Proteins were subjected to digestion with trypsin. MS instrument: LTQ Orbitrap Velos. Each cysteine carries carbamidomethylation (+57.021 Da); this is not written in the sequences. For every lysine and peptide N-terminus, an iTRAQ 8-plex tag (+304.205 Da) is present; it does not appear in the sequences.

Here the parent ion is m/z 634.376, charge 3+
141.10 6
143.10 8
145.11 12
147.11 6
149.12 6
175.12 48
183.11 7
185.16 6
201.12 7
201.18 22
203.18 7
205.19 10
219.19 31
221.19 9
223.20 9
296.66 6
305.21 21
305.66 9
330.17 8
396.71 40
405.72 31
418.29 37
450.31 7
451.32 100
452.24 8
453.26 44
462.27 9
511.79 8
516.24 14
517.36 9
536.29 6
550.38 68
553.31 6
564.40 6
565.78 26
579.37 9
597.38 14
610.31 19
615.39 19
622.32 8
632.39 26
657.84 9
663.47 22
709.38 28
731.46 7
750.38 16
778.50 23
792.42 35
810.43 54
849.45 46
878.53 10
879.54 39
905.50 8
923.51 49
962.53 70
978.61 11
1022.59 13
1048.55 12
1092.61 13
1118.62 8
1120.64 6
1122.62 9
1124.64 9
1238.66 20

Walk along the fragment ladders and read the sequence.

The precursor ion (m/z 634.376, charge 3+) has a neutral mass of 1900.106 Da.

Reading from the C-terminal end, the y series starts at water plus a proton (19.018):
y1 451.32: +432.30 = K(+304.21)
y2 550.38: +99.06 = V
y3 663.47: +113.09 = L/I
y4 778.50: +115.03 = D
y5 879.54: +101.04 = T
y6 978.61: +99.07 = V
From the end of the y ladder to the whole peptide (MH+): 922.50 = a gap of unknown composition

The b ions, taken from the N-terminus, build up from a proton (1.007):
b1 452.24: +451.23 = M(+15.99) with the terminal +304.21
b3 610.31: +158.07 = a gap that fits A + S, or G + T (order open)
b4 709.38: +99.07 = V
b5 810.43: +101.05 = T
b6 923.51: +113.08 = L/I
b7 1022.59: +99.08 = V
b9 1238.66: +216.07 = a gap that fits D + T, or E + S (order open)
Whole peptide (MH+, less water) minus the last b ion: 644.44 = a gap of unknown composition

Together the steps give M[Oxidation]<158.07>VTLVTDLVK, with each open stretch written as its mass. Mass does not tell L from I, so L stands for either.

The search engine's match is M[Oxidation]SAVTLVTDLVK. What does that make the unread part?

158.07 = SA (calculated 158.069)
Peptide mass: 1900.116 Da (calculated).

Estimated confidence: almost certain
Fragment assignments: 451.32 is y1 | 550.38 is y2 | 810.43 is b5 | 923.51 is b6 | 879.54 is y5 | 792.42 is b5-H2O | 709.38 is b4 | 778.50 is y4 | 663.47 is y3 | 305.21 is intact tag | 1238.66 is b9 | 610.31 is b3 | 1022.59 is b7 | 978.61 is y6 | 452.24 is b1 | 905.50 is b6-H2O